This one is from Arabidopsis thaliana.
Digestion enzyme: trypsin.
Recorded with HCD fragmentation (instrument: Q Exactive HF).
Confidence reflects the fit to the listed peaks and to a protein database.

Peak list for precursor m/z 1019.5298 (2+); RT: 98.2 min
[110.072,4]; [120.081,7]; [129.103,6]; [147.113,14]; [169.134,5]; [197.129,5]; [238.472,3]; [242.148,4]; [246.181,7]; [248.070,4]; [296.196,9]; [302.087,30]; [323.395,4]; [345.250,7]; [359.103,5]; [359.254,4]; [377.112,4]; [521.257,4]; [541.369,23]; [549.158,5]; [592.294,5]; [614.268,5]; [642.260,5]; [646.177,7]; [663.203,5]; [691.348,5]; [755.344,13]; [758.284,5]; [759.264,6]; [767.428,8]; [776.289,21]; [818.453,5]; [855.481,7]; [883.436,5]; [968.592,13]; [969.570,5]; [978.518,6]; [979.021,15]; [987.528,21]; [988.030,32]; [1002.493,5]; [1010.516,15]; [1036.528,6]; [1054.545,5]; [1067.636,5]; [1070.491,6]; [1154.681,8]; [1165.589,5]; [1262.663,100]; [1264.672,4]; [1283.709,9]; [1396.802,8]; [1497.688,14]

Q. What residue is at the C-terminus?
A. That is lysine (K).

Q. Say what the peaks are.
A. immonium H at 110.072, y1-H2O at 129.103, y1 at 147.113, y2 at 246.181, internal PVV at 296.196, y3 at 345.250, y5 at 541.369, b10^2 at 592.294, b5 at 642.260, b6 at 755.344, y14^2 at 767.428, y8 at 855.481, y9 at 968.592, precursor-CH4SO^2 at 987.528, precursor-CH4SO^2 M+1 at 988.030, precursor-H2O^2 at 1010.516, y10 at 1067.636, b9 at 1070.491, y11 at 1154.681, y12 at 1283.709, y13 at 1396.802, b13 at 1497.688

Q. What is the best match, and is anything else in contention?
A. {"EM[+15.9949]LDHLESVLANEPVVVK": "near certain, 99%"}

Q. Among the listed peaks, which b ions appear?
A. b5, b6, b9, b10 and b13.

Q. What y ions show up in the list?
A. y1, y2, y3, y5, y8, y9, y10, y11, y12, y13 and y14.

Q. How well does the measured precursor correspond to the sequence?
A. Calculation gives m/z 1019.5299, hence an error of -0.1 ppm.

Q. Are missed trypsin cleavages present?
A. Zero.